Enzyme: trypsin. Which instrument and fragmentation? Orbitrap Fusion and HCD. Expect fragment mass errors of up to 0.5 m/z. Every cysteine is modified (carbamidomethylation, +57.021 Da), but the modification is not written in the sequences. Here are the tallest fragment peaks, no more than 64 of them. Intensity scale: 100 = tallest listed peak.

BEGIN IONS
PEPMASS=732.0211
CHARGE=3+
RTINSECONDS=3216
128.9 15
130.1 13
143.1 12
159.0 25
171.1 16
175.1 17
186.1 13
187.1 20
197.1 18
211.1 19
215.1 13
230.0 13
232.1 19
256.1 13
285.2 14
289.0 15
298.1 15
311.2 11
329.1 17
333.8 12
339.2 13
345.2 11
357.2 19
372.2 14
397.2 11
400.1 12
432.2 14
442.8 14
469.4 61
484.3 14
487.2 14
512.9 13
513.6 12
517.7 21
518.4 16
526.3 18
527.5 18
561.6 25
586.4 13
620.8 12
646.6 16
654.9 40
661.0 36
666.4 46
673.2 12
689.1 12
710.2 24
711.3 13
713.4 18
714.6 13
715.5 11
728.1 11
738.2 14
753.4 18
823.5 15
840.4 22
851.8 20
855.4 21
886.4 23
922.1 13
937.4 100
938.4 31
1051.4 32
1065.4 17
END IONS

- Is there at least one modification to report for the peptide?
  No modification to report.

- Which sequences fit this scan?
  AALTQGCAIWANPSSPHAEGR (almost certain)

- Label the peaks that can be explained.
  y9 937.4; y9++ 469.4; y6 666.4; y12++ 654.9; y10 1051.4; y9 isotope 938.4; imm(W) 159.0; b9 886.4; y8 840.4; y16++ 855.4; y2 232.1; b4 357.2; y10++ 526.3; y7 753.4; y1 175.1; y5++ 285.2; y4 432.2; y2-NH3 215.1; b4-H2O 339.2; b3 256.1; y6++ 333.8; b2 143.1

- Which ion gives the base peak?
  The annotation at m/z 937.4 is y9, which stands for the last 9 residues (PSSPHAEGR), charge 1+.

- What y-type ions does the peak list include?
  y1, y2, y4, y5, y6, y7, y8, y9, y10, y12 and y16.

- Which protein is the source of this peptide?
  Cysteine desulfurase (N4G62_10870, A0ABU5LRF6, Sphingomonas sanguinis), residues 20 to 40.